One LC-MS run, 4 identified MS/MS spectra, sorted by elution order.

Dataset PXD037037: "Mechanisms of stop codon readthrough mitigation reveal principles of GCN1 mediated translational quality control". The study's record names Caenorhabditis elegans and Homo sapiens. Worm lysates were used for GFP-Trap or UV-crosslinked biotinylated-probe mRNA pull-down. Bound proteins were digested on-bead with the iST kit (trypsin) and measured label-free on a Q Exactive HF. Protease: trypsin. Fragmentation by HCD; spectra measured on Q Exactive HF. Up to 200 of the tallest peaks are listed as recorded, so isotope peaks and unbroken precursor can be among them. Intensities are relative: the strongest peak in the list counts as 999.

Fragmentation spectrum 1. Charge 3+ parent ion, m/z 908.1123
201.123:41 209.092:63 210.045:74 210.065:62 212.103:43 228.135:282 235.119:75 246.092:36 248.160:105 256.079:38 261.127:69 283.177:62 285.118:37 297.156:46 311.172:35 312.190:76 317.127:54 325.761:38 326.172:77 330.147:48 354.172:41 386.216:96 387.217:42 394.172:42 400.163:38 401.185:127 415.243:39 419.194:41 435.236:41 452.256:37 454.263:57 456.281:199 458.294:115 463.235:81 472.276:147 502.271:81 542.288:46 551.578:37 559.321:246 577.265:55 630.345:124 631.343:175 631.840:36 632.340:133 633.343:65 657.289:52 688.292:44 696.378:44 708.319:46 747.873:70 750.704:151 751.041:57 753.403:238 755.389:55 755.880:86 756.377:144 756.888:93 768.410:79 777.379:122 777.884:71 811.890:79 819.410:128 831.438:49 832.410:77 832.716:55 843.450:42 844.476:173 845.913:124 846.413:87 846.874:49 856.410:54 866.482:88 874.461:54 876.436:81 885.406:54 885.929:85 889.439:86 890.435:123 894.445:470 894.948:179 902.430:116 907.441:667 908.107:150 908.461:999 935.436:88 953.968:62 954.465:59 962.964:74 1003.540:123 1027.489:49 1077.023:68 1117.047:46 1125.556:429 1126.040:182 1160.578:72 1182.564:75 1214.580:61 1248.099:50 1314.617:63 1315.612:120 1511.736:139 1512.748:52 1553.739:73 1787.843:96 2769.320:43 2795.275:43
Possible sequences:
1. GVAMNPVEHPHGGGNHQHIGHPSTVR - 99%
PTMs: none; Monoisotopic mass: 2721.3055 Da; Error: +3.5 ppm; Source protein: Large ribosomal subunit protein uL2 (rpl-8, Q9XVF7); Residues: 201-226; Precursor neutral mass: 2721.315 Da
Fragment ions:
b(3) 228.14
internal NPV 311.17
internal AMN 317.13
internal PVE 326.17
y(9)++ 502.27
y(5)-NH3 542.29
y(5) 559.32
y(6) 696.38
y(7) 753.40
y(15)++ 777.38
y(15)++ isotope 777.88
y(16)++ 845.91
y(16)++ isotope 846.41
y(8) 866.48
y(17)-NH3++ 885.93
y(17)++ 894.45
y(17)++ isotope 894.95
precursor-NH3+++ 902.43
a(9) 907.44
precursor+++ 908.11
b(9) 935.44
y(18)-H2O++ 953.97
y(18)-H2O++ isotope 954.47
y(18)++ 962.96
y(9) 1003.54
y(19)++ 1027.49
y(20)++ 1077.02
y(21)-NH3++ 1117.05
y(21)++ 1125.56
y(22)++ 1182.56
y(23)++ 1248.10
y(15) 1553.74
y(17) 1787.84

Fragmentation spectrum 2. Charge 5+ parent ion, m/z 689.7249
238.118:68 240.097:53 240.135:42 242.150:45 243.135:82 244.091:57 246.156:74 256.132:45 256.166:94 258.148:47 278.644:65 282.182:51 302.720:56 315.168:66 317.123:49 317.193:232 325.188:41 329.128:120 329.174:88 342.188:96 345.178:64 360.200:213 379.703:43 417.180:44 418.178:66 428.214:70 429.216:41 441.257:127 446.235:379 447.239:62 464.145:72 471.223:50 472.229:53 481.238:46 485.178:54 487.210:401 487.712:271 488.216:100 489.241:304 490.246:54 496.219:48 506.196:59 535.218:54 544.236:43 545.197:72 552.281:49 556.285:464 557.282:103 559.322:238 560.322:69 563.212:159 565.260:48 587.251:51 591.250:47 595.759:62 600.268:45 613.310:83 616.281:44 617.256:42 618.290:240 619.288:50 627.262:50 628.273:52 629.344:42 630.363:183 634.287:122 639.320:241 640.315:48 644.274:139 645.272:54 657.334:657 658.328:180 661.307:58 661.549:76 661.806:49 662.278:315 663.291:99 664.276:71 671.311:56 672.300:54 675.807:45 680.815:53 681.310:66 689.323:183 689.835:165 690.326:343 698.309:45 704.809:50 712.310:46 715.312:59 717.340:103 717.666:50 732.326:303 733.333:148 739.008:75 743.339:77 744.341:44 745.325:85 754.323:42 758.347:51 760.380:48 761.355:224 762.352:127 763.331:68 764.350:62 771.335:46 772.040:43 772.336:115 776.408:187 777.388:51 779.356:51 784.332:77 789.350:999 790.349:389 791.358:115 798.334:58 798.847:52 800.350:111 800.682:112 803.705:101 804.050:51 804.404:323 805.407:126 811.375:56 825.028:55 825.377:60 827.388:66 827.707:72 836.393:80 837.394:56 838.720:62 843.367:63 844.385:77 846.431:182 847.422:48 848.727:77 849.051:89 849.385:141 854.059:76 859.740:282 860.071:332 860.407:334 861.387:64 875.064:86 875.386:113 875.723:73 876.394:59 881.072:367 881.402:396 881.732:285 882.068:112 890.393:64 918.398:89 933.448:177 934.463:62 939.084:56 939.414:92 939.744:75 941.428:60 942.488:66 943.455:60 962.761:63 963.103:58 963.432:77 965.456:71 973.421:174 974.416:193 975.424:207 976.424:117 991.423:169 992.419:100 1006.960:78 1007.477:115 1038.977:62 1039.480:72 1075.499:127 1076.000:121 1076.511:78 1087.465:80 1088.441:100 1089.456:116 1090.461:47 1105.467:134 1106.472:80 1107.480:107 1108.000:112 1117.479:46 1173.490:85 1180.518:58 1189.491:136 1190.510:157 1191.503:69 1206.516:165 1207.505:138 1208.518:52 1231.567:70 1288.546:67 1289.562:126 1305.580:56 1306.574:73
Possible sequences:
1. RANVDTFPAC(cam)VHM(ox)MSNEREHLSSEALEAAR - 85%
2. RANVDTFPAC(cam)VHMM(ox)SNEREHLSSEALEAAR - 15%
PTMs: carbamidomethylation on C10 and oxidation on M13; Monoisotopic mass: 3443.5769 Da; Error: +3.3 ppm; Source protein: Large ribosomal subunit protein uL16 (rpl-10L, Q09533); Residues: 40-69; Precursor neutral mass: 3443.588 Da
Fragment ions, assuming the first:
y(2) 246.16
b(5)++ 278.64
y(3) 317.19
internal PAC(cam) 329.13
b(6)++ 329.17
b(3) 342.19
b(4) 441.26
y(4) 446.24
y(4) isotope 447.24
b(5) 556.29
y(5) 559.32
y(5) isotope 560.32
y(6) 630.36
b(6)-H2O 639.32
b(6)-NH3 640.32
b(6) 657.33
b(13)++ 758.35
a(7) 776.41
b(20)+++ 800.35
b(20)+++ isotope 800.68
b(7) 804.40
b(7) isotope 805.41
y(21)+++ 825.03
y(8) 846.43
y(15)-H2O++ 847.42
y(22)+++ 848.73
y(23)+++ 881.07
y(23)+++ isotope 881.40
y(23)+++ 2nd isotope 881.73
y(23)+++ 3rd isotope 882.07
y(9) 933.45
b(24)+++ 939.08
b(24)+++ isotope 939.41
b(24)+++ 2nd isotope 939.74
b(25)+++ 962.76
b(25)+++ isotope 963.10
b(25)+++ 2nd isotope 963.43
y(17)++ 965.46
y(18)++ 1038.98
y(18)++ isotope 1039.48
b(11) 1231.57

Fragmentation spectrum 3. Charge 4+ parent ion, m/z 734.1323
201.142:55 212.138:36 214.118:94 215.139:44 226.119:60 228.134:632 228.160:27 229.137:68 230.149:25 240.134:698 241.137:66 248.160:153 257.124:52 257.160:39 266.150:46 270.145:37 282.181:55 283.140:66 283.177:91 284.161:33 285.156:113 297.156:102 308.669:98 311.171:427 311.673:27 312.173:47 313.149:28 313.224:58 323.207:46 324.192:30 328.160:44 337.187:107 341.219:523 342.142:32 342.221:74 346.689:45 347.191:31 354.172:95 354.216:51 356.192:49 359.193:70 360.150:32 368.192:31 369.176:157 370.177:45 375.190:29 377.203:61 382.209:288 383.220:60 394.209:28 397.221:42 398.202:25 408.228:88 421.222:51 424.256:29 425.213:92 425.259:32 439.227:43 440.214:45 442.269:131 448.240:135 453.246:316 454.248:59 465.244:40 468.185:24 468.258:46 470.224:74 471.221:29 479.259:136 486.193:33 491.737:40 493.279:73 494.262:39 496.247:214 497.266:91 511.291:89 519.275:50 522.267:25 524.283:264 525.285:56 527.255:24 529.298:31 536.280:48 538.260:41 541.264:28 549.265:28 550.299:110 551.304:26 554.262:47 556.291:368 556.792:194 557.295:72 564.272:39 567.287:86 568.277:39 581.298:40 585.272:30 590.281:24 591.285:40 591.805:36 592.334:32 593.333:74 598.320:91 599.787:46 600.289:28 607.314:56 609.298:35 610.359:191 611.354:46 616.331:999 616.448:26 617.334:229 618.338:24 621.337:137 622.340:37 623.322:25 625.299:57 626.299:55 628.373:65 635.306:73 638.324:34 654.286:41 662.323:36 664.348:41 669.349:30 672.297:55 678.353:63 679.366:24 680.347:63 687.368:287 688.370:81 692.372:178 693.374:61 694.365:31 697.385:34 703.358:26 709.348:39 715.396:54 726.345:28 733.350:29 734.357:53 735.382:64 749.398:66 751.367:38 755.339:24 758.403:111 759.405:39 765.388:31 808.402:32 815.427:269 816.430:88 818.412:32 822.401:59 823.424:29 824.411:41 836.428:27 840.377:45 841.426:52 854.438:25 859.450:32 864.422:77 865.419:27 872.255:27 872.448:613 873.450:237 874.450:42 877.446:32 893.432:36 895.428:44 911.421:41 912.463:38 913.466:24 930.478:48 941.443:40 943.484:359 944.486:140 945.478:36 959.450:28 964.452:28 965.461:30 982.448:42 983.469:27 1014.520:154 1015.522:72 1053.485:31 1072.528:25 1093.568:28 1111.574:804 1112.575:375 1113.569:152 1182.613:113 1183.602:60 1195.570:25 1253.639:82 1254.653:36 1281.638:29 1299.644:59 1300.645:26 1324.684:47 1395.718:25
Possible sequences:
1. NLITSVSSGAGSGPAPAAAAAAPAAGGAAPAAETK - 99%
PTMs: none; Monoisotopic mass: 2932.4890 Da; Error: +3.8 ppm; Source protein: Large ribosomal subunit protein P1 (rplp-1, P91913); Residues: 58-92; Precursor neutral mass: 2932.500 Da
Fragment ions:
internal AAA 214.12
internal IT 215.14
internal GPA 226.12
b(2) 228.13
b(2) isotope 229.14
y(2)-H2O 230.15
internal APA 240.13
internal APA isotope 241.14
y(2) 248.16
internal AAGG 257.12
internal PAP 266.15
internal AAAA 285.16
internal PAAG 297.16
y(6)++ 308.67
internal APAA 311.17
internal APAA isotope 312.17
internal SGPA 313.15
a(3) 313.22
b(3)-H2O 323.21
b(3)-NH3 324.19
internal PAPA 337.19
b(3) 341.22
b(3) isotope 342.22
y(3)-H2O 359.19
internal PAAE 369.18
internal PAAE isotope 370.18
internal TSVS 375.19
y(3) 377.20
internal PAAAA 382.21
b(4)-H2O 424.26
internal PAAGGA 425.21
b(4) 442.27
y(4) 448.24
internal PAAAAA 453.25
internal PAAAAA isotope 454.25
internal PAAET 470.22
internal PAPAAA 479.26
b(5)-H2O 511.29
y(5) 519.28
b(5) 529.30
y(13)++ 556.29
y(13)++ isotope 556.79
y(13)++ 2nd isotope 557.30
y(14)++ 591.81
y(6)-H2O 598.32
b(6)-H2O 610.36
y(6) 616.33
y(6) isotope 617.33
y(6) 2nd isotope 618.34
b(6) 628.37
y(7)-H2O 669.35
y(7) 687.37
y(7) isotope 688.37
b(7)-H2O 697.39
b(7) 715.40
y(8) 758.40
y(8) isotope 759.41
y(9) 815.43
y(9) isotope 816.43
y(10)-H2O 854.44
b(9) 859.45
y(10) 872.45
y(10) isotope 873.45
y(10) 2nd isotope 874.45
y(11) 943.48
y(11) isotope 944.49
y(12) 1014.52
y(12) isotope 1015.52
y(13)-H2O 1093.57
y(13) 1111.57
y(13) isotope 1112.58
y(13) 2nd isotope 1113.57
y(14) 1182.61
y(15) 1253.64
b(15)-H2O 1281.64
b(15) 1299.64
b(15) isotope 1300.65
y(16) 1324.68
y(17) 1395.72

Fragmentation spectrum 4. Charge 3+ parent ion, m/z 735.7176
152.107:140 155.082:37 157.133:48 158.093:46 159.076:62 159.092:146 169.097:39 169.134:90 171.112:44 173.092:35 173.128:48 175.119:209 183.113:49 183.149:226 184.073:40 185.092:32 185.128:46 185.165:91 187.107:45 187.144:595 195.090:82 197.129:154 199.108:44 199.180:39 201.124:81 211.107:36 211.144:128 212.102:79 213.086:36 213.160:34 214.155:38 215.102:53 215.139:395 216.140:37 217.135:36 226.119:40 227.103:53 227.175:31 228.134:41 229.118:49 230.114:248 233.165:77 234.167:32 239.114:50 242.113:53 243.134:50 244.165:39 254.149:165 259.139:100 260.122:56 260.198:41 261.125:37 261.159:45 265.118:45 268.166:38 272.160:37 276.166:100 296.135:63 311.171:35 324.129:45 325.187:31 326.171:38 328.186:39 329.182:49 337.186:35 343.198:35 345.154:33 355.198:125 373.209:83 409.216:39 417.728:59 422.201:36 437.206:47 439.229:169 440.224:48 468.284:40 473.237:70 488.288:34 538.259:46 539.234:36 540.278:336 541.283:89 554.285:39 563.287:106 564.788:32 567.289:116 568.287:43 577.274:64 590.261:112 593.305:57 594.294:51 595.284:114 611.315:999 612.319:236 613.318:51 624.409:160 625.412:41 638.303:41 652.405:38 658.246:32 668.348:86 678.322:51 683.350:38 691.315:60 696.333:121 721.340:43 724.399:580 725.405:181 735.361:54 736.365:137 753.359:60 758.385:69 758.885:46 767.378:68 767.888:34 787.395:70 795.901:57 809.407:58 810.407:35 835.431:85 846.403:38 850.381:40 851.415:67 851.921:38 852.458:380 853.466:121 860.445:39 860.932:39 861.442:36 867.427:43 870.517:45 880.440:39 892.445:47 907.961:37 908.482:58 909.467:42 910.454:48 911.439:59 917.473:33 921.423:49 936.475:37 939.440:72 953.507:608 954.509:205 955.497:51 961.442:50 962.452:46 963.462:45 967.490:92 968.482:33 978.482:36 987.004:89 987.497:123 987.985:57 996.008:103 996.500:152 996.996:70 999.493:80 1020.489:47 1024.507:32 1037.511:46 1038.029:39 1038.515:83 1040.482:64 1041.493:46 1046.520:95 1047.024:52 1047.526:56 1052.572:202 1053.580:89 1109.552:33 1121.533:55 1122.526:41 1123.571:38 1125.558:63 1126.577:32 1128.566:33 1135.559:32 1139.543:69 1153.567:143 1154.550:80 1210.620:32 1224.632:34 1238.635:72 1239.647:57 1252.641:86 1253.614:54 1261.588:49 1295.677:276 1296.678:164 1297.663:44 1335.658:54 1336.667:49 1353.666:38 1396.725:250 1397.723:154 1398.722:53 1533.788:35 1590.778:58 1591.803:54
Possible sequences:
1. LTGTLEGHTGWVTQIATYTR - 99%
PTMs: none; Monoisotopic mass: 2204.1226 Da; Error: +3.8 ppm; Source protein: Small ribosomal subunit protein RACK1 (rack-1, Q21215); Residues: 8-27; Precursor neutral mass: 2204.131 Da
Fragment ions:
internal AT-H2O 155.08
internal IA-CO 157.13
y(1)-NH3 158.09
internal TG 159.08
imm. W 159.09
internal AT 173.09
internal VT-CO 173.13
y(1) 175.12
internal VT-H2O 183.11
internal IA 185.13
a(2) 187.14
b(2)-H2O 197.13
internal VT 201.12
internal TQ-H2O 212.10
b(2) 215.14
b(2) isotope 216.14
internal TQ 230.11
internal HT 239.11
internal TGT-H2O 242.11
internal LE 243.13
a(3) 244.17
b(3)-H2O 254.15
y(2)-NH3 259.14
internal TGT 260.12
internal TY 265.12
b(3) 272.16
y(2) 276.17
internal GHT 296.14
internal VTQ-H2O 311.17
internal EGH 324.13
internal TQI-H2O 325.19
internal VTQ 329.18
internal TQI 343.20
internal TGW 345.15
b(4)-H2O 355.20
b(4) 373.21
y(7)-H2O++ 417.73
y(3)-NH3 422.20
internal ATYT 437.21
y(3) 439.23
b(5)-H2O 468.28
y(4) 540.28
y(4) isotope 541.28
y(5)-H2O 593.31
y(5)-NH3 594.29
y(5) 611.32
y(5) isotope 612.32
y(5) 2nd isotope 613.32
y(6) 724.40
y(6) isotope 725.41
y(13)-H2O++ 758.39
y(13)-H2O++ isotope 758.89
y(14)-NH3++ 787.40
y(14)++ 795.90
b(8) 809.41
b(8) isotope 810.41
y(7)-NH3 835.43
y(15)-H2O++ 851.42
y(15)-H2O++ isotope 851.92
y(7) 852.46
y(7) isotope 853.47
b(9)-H2O 892.45
y(16)-H2O++ 907.96
b(9) 910.45
y(8)-NH3 936.48
y(8) 953.51
y(8) isotope 954.51
b(10) 967.49
y(18)-H2O++ 987.00
y(18)-NH3++ 987.50
y(18)++ 996.01
y(19)-H2O++ 1037.51
y(19)++ 1046.52
y(19)++ isotope 1047.02
y(19)++ 2nd isotope 1047.53
y(9) 1052.57
y(9) isotope 1053.58
b(11)-H2O 1135.56
b(11) 1153.57
a(12) 1224.63
b(12) 1252.64
y(11) 1295.68
y(11) isotope 1296.68
b(13)-H2O 1335.66
b(13)-H2O isotope 1336.67
y(12) 1396.73
y(12) isotope 1397.72
y(12) 2nd isotope 1398.72
y(13) 1533.79